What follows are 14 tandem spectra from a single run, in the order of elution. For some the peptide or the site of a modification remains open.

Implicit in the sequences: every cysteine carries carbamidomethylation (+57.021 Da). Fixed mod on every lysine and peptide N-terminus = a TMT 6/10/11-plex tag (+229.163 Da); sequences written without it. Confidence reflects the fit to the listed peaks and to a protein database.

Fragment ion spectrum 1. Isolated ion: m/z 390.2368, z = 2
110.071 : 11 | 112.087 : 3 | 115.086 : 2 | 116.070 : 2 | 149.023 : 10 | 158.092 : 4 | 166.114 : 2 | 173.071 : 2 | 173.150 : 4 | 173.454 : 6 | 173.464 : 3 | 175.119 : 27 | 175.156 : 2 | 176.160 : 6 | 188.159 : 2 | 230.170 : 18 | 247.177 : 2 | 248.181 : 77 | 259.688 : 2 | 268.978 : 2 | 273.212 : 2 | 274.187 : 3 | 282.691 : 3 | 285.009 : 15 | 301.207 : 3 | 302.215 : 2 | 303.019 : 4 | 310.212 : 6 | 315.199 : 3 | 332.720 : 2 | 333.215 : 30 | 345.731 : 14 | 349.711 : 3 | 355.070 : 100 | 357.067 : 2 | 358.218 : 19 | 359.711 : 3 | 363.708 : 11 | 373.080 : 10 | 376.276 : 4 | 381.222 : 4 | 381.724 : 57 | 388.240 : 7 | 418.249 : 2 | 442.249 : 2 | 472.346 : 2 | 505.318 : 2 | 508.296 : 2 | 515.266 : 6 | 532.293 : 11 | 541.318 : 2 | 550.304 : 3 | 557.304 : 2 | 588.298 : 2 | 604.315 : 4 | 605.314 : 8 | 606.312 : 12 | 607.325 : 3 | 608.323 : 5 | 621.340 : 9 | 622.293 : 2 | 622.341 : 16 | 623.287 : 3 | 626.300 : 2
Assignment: unassigned

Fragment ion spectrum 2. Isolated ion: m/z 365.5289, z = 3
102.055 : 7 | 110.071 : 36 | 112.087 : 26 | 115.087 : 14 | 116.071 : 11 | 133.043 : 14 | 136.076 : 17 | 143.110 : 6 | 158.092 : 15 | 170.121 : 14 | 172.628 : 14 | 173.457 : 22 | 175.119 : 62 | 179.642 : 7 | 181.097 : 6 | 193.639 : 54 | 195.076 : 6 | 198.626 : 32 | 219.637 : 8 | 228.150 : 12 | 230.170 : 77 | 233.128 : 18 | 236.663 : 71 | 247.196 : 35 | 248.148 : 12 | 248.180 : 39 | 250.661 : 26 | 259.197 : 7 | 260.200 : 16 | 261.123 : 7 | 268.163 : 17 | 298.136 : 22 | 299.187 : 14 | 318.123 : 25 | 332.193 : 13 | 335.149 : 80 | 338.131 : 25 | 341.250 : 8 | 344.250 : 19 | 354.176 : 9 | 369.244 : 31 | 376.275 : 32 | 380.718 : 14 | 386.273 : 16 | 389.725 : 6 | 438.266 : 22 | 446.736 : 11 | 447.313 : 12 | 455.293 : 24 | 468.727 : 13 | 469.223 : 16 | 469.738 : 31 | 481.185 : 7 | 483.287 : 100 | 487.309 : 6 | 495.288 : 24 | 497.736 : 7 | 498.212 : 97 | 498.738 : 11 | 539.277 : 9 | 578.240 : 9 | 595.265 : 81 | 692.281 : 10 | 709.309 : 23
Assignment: not identified

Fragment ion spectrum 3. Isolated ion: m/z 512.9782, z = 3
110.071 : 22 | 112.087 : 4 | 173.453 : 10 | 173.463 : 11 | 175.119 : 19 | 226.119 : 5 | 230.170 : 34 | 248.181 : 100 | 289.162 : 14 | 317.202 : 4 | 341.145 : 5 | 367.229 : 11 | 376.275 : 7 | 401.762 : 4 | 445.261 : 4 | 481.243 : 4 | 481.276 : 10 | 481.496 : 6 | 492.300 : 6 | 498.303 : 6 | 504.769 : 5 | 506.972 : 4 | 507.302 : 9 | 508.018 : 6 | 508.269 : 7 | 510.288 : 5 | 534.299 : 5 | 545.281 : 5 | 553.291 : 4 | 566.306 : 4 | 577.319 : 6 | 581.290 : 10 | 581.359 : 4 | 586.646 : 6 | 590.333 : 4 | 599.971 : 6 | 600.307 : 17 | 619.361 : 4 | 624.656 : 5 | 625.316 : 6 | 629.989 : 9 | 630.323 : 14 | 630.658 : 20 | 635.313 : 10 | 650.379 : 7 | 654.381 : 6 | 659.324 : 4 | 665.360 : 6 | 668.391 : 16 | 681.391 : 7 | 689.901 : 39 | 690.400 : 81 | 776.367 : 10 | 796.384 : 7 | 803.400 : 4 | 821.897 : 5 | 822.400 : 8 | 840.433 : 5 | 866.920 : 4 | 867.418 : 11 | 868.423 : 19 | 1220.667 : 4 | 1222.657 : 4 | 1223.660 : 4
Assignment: none found

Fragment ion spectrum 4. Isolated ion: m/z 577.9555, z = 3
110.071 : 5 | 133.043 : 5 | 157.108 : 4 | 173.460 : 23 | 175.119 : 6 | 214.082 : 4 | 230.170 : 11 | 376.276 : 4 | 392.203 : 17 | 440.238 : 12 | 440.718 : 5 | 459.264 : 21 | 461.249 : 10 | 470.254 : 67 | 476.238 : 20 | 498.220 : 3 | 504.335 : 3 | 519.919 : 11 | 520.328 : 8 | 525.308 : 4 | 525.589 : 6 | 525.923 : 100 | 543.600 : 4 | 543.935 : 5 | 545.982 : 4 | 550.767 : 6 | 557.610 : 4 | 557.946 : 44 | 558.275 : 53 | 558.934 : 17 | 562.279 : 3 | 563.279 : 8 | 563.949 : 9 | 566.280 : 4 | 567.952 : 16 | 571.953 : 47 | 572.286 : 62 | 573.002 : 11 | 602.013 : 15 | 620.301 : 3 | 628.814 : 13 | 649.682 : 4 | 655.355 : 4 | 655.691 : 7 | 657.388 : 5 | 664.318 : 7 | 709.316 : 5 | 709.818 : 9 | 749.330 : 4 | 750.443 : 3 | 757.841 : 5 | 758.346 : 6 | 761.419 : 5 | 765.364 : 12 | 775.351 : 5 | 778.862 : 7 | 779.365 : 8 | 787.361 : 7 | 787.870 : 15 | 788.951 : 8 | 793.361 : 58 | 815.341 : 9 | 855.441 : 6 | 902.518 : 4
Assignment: none found

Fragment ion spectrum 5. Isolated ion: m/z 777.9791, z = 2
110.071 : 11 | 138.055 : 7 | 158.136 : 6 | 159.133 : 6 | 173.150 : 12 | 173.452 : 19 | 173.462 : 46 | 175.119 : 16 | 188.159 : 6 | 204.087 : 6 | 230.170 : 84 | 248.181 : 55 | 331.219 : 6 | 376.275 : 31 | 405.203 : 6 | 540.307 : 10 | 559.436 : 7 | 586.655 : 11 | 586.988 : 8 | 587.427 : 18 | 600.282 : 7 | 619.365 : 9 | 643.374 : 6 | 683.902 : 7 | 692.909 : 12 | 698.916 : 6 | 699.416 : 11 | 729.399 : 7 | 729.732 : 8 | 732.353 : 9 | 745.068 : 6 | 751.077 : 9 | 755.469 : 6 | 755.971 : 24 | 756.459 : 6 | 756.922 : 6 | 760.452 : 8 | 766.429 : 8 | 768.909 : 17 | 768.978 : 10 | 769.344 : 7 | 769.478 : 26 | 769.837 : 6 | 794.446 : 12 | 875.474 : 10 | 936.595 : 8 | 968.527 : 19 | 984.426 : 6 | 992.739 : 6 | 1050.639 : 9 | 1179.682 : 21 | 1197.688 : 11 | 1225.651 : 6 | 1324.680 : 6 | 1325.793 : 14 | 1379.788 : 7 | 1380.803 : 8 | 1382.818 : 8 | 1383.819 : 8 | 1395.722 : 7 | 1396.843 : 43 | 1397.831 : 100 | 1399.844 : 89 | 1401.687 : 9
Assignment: KTTFNEK, probability 75%
Peak assignments:
110.071 : 11 = ? | 138.055 : 7 = ? | 158.136 : 6 = ? | 159.133 : 6 = ? | 173.150 : 12 = ? | 173.452 : 19 = ? | 173.462 : 46 = ? | 175.119 : 16 = ? | 188.159 : 6 = ? | 204.087 : 6 = ? | 230.170 : 84 = tag ion | 248.181 : 55 = ? | 331.219 : 6 = ? | 376.275 : 31 = y1 | 405.203 : 6 = ? | 540.307 : 10 = ? | 559.436 : 7 = a1 | 586.655 : 11 = ? | 586.988 : 8 = ? | 587.427 : 18 = b1 | 600.282 : 7 = ? | 619.365 : 9 = y3 | 643.374 : 6 = ? | 683.902 : 7 = ? | 692.909 : 12 = ? | 698.916 : 6 = ? | 699.416 : 11 = ? | 729.399 : 7 = ? | 729.732 : 8 = ? | 732.353 : 9 = ? | 745.068 : 6 = ? | 751.077 : 9 = ? | 755.469 : 6 = ? | 755.971 : 24 = ? | 756.459 : 6 = ? | 756.922 : 6 = ? | 760.452 : 8 = ? | 766.429 : 8 = y4 | 768.909 : 17 = ? | 768.978 : 10 = precursor-H2O^2+ | 769.344 : 7 = ? | 769.478 : 26 = precursor-NH3^2+ | 769.837 : 6 = ? | 794.446 : 12 = ? | 875.474 : 10 = ? | 936.595 : 8 = b4 | 968.527 : 19 = y6 | 984.426 : 6 = ? | 992.739 : 6 = ? | 1050.639 : 9 = b5 | 1179.682 : 21 = b6 | 1197.688 : 11 = ? | 1225.651 : 6 = ? | 1324.680 : 6 = ? | 1325.793 : 14 = ? | 1379.788 : 7 = ? | 1380.803 : 8 = ? | 1382.818 : 8 = ? | 1383.819 : 8 = ? | 1395.722 : 7 = ? | 1396.843 : 43 = ? | 1397.831 : 100 = ? | 1399.844 : 89 = ? | 1401.687 : 9 = ?

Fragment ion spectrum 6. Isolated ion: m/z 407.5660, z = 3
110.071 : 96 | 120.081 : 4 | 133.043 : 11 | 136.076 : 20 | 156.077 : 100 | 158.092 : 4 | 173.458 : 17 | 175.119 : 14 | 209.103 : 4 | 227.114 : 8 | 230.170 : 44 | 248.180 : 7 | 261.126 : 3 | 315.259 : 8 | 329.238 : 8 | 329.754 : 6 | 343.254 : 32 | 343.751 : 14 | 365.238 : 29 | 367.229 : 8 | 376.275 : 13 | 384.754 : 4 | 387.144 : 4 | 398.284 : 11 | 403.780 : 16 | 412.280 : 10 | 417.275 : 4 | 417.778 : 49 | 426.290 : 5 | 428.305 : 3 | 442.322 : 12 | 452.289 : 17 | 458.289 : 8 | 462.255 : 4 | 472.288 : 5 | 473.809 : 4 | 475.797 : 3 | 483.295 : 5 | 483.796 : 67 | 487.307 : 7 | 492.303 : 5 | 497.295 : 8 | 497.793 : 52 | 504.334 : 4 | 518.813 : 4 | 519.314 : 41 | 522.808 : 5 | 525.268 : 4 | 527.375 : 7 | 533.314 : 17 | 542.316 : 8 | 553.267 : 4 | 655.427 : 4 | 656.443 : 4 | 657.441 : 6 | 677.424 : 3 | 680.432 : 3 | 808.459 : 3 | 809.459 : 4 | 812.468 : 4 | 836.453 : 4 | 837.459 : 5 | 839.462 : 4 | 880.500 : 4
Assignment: no confident match

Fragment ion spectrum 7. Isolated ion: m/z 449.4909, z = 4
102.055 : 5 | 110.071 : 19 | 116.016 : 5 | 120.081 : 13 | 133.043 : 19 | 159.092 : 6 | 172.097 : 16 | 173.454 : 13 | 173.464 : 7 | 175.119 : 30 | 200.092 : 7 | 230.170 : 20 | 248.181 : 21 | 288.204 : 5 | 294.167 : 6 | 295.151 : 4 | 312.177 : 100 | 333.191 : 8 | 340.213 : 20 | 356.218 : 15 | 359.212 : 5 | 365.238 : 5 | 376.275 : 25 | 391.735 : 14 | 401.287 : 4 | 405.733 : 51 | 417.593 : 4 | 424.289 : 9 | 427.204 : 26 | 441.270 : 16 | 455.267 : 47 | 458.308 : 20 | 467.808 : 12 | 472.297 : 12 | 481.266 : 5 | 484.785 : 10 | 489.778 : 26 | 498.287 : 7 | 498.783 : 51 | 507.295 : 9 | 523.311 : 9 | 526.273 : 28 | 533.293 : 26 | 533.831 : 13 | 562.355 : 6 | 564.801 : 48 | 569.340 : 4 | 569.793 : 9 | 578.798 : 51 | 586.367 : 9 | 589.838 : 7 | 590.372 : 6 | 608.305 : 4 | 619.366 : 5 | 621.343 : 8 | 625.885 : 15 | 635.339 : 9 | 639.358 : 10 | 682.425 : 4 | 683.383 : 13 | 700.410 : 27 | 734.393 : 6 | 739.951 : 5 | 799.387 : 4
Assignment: unassigned

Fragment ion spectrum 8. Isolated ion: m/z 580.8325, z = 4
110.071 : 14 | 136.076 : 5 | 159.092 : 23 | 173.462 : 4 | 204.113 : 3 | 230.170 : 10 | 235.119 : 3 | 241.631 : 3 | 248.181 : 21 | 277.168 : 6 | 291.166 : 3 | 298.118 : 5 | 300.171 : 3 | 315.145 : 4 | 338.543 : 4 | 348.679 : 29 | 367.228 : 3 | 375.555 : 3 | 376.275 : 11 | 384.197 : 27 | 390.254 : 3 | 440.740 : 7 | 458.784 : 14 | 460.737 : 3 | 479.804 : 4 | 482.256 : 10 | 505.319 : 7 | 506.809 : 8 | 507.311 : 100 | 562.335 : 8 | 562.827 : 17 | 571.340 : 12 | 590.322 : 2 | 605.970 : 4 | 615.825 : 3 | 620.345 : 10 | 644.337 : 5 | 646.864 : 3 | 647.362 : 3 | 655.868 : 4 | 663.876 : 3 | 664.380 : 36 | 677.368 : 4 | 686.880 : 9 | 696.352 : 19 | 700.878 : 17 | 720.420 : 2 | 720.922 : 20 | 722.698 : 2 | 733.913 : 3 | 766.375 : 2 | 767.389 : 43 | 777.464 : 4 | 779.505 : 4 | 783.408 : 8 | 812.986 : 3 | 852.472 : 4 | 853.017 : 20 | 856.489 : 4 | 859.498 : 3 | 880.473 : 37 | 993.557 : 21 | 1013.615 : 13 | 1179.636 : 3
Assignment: no reliable match

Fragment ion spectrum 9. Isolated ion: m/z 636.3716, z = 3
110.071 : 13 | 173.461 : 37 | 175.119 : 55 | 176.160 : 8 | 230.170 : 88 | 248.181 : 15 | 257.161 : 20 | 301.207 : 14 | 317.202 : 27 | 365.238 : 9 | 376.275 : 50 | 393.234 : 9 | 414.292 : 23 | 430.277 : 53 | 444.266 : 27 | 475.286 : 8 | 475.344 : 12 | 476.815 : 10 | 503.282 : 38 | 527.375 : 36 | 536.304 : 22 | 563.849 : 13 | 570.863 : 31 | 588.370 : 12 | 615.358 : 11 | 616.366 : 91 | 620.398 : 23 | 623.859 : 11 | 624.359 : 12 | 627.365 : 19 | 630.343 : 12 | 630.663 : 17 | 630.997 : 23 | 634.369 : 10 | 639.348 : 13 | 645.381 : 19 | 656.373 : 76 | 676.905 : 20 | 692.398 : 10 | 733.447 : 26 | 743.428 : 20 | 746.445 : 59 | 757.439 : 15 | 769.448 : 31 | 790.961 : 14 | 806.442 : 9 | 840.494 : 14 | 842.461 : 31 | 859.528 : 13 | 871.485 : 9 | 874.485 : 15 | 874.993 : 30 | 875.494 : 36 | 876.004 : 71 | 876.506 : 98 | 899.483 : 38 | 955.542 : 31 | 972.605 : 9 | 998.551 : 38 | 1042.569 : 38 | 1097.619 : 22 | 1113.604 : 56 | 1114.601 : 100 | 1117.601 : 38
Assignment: unassigned
Some peaks fit a peptide that may have been co-isolated: SWIPEGVVR/2 at m/z 636.37, with y1 175.119, y4 430.277, b2 503.282, b3 616.366, y6 656.373, b5 842.461, b6 899.483, y8 955.542, b7 998.551, b8 1097.619

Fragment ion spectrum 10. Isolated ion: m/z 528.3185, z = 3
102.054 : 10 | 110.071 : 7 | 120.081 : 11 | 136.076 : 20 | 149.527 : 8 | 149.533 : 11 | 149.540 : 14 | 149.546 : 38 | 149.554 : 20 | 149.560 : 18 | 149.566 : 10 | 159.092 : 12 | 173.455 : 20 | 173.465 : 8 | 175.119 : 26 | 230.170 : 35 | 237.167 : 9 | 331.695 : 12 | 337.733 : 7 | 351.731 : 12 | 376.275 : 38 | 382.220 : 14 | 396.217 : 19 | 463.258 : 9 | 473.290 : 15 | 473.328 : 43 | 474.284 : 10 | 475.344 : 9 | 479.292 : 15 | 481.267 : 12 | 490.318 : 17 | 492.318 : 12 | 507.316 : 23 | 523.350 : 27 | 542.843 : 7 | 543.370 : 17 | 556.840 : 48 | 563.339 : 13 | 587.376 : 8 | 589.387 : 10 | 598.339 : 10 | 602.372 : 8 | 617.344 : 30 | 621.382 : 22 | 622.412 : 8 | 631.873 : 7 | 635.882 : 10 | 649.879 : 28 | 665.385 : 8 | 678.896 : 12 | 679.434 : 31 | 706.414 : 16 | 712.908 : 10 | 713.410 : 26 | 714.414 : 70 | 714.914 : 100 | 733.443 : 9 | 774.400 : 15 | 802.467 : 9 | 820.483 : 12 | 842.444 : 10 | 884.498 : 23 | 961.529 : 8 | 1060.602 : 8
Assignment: no confident match

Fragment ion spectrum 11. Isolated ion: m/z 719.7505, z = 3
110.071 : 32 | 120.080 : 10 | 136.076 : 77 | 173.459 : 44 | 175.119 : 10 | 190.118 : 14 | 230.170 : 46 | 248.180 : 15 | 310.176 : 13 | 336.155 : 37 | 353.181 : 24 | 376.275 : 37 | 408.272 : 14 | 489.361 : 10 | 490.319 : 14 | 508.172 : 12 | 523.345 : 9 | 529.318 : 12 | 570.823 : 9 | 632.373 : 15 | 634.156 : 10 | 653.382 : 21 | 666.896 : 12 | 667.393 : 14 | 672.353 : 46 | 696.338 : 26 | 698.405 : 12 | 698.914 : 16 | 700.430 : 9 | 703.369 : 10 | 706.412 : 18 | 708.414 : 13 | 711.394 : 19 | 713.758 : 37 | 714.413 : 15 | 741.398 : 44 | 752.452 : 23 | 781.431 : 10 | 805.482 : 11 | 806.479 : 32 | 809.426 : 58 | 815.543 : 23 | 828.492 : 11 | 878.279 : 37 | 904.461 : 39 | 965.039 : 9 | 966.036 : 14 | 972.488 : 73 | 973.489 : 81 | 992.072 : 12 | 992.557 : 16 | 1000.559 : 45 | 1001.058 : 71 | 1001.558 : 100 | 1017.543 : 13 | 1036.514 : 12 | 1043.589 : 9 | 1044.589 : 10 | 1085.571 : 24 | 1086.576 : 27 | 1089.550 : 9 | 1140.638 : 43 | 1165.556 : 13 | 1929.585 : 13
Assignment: unknown

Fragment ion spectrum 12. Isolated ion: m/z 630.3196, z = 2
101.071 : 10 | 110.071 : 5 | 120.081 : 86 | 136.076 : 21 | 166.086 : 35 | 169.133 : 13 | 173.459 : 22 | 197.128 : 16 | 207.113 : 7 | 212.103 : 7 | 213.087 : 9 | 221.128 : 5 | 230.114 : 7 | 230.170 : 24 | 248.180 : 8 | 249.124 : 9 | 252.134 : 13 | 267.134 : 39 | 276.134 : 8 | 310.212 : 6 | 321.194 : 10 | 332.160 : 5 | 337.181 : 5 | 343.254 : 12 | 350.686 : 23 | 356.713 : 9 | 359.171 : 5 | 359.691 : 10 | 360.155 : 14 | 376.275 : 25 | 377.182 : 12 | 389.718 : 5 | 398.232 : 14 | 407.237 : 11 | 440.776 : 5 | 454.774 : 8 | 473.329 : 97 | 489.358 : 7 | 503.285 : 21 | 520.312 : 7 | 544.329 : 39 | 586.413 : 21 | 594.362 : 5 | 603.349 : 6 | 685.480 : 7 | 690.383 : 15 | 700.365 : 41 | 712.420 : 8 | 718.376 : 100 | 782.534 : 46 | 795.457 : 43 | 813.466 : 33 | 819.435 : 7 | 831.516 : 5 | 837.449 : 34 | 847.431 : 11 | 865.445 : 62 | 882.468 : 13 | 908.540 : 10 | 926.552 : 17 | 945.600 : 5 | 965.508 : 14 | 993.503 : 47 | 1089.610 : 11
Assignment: none found

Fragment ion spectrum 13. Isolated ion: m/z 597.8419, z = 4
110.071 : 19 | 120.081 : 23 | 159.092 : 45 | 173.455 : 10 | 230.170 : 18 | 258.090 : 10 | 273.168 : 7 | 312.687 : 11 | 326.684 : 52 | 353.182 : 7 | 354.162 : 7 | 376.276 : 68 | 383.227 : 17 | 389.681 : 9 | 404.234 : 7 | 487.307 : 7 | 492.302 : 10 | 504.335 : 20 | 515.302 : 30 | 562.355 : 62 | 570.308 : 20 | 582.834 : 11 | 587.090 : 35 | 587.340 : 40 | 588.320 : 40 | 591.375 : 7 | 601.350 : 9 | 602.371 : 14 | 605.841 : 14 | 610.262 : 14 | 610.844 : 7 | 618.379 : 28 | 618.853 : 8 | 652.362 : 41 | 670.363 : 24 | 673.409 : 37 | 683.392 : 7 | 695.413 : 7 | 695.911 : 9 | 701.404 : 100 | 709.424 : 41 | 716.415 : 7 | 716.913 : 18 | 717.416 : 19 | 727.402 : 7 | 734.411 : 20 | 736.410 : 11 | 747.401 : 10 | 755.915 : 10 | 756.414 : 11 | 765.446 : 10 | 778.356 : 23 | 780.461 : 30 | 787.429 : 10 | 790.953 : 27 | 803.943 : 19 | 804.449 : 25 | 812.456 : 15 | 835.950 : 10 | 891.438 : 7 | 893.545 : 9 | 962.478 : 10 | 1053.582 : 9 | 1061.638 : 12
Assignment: no confident match

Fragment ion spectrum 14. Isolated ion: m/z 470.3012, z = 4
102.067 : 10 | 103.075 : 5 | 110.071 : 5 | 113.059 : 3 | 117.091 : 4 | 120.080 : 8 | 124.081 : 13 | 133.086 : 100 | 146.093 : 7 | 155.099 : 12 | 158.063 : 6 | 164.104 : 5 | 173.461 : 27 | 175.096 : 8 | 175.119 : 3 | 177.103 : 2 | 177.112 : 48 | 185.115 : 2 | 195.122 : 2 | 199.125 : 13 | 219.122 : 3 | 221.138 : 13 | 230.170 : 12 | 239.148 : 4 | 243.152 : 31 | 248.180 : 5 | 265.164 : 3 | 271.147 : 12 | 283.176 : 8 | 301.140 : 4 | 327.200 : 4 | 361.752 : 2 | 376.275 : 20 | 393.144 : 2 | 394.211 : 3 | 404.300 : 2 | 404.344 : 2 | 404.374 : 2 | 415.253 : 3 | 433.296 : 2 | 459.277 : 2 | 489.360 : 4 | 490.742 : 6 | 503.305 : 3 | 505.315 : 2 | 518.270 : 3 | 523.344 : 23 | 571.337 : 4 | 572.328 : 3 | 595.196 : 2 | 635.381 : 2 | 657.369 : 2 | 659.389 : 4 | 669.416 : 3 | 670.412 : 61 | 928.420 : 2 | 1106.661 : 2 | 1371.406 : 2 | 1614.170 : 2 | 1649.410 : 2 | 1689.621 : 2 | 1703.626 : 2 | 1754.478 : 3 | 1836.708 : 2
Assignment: no confident match

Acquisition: Sample organism: Homo sapiens. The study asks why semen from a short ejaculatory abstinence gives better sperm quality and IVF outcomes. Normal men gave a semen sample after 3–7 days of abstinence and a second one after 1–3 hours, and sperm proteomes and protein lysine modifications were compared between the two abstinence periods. Sample conditions: material: sperm from semen; clinical group: normal. The proteins had been digested by trypsin. The peptide ions were fragmented by HCD; the mass spectrometer was Orbitrap Fusion.